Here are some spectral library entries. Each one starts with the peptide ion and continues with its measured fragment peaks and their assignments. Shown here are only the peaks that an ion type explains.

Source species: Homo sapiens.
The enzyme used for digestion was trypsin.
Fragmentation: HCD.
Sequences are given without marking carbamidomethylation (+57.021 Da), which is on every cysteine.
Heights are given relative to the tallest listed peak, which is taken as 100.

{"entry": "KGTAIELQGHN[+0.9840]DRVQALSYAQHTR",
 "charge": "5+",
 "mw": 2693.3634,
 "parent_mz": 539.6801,
 "data": [[960.495, 13, "b18(2+)"], [951.494, 11, "b18-H2O(2+)"], [927.459, 12, "y16(2+)"], [862.416, 34, "y7"], [830.410, 38, "y14(2+)"], [821.906, 12, "y14-NH3(2+)"], [803.406, 12, "y21(3+)"], [779.731, 11, "y20(3+)"], [775.382, 16, "y6"], [772.897, 29, "y13(2+)"], [742.032, 25, "y19(3+)"], [713.423, 18, "b7"], [699.021, 19, "y18(3+)"], [661.659, 20, "y17(3+) iso1"], [661.326, 15, "y17(3+)"], [640.668, 26, "b18(3+)"], [618.639, 35, "y16(3+)"], [612.320, 38, "y5"], [600.339, 54, "b6"], [599.965, 26, "y15(3+) iso1"], [599.632, 21, "y15(3+)"], [583.311, 12, "b6-NH3"], [536.876, 39, "p-NH3(5+) iso3"], [536.676, 74, "p-NH3(5+) iso2"], [536.476, 100, "p-NH3(5+) iso1"], [536.276, 77, "p-NH3(5+)"], [536.077, 25, "p-H2O(5+)"], [524.262, 15, "y4-NH3"], [515.602, 18, "y13(3+)"], [471.293, 19, "b5"], [413.225, 79, "y3"], [306.663, 10, "y5(2+)"], [276.166, 30, "y2"], [243.133, 12, "int. IE"], [215.139, 18, "int. IE-CO"], [207.116, 18, "y3(2+)"], [195.088, 17, "int. GH"], [185.129, 12, "int. AI"], [175.119, 20, "y1"], [159.076, 14, "int. GT"], [157.133, 19, "int. AI-CO"], [141.066, 12, "int. GT-H2O"], [136.076, 66, "Y immonium"], [131.081, 13, "int. GT-CO"], [110.072, 40, "H immonium"]]}
Probability: 85%
Competing matches: KGTAIELQGHNDRVQ[+0.9840]ALSYAQHTR (10%)